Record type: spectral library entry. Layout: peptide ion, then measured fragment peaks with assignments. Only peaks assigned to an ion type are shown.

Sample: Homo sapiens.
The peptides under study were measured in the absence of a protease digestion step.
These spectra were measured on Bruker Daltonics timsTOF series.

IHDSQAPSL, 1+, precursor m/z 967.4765
366.170 4 b3
387.224 5 y4
453.201 12 b4
563.255 6 b5-H2O
581.257 22 b5
624.302 9 a6
634.288 14 b6-H2O
652.301 100 b6
717.320 2 y7
731.349 5 b7-H2O
749.343 13 b7
819.375 4 b8-NH3
854.393 4 y8
949.456 16 p-H2O
Reliability: confident